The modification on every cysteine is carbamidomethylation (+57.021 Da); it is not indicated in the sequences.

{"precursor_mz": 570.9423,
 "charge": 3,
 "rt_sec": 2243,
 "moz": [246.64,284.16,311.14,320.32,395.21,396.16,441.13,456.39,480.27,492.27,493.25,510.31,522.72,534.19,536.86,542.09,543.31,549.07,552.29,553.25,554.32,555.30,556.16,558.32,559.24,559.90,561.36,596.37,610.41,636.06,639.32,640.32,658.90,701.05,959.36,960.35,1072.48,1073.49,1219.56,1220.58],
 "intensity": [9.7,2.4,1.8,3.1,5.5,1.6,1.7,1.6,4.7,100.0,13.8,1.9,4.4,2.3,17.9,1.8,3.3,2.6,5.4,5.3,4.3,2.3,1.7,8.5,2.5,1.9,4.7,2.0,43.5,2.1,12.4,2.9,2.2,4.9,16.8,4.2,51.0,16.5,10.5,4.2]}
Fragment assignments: 395.21: y_3 | 492.27: y_4 | 246.64: y_4(2+) | 639.32: y_5 | 701.05: y_11(2+) | 534.19: y_13(3+) | 311.14: b_3 | 959.36: b_8 | 480.27: b_8(2+) | 1072.48: b_9 | 536.86: b_9(2+) | 1219.56: b_10 | 610.41: b_10(2+) | 658.90: b_11(2+) | 552.29: b_5-NH3 | 396.16: y_3 isotope | 493.25: y_4 isotope | 640.32: y_5 isotope | 960.35: b_8 isotope | 1073.49: b_9 isotope | 1220.58: b_10 isotope
ID: [-17.0265]-QAQEEFDKLFPGYR (near certain, 99%)
Modifications: cyclisation to pyroglutamate on the N-terminus
Theoretical neutral mass: 1709.8049 Da
Error: +0.1 ppm
Explained intensity: 85%
Backbone bonds with an ion: 6 of 13
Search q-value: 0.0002
From protein: Trehalose monomycolate exporter MmpL3 (mmpL3, P9WJV5)
Stretches of unproven order: A2-Q3, E4-K8, G12-R14

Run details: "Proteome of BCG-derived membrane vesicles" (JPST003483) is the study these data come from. Biological source: Mycobacterium tuberculosis variant bovis BCG. Sample details: strain: BCG; material: membrane vesicles; extract: SDS-PAGE in-gel tryptic digest. Protein digestion was performed with trypsin. The instrument in this experiment was LTQ Orbitrap Velos Pro. Expect fragment mass errors of up to 0.5 m/z.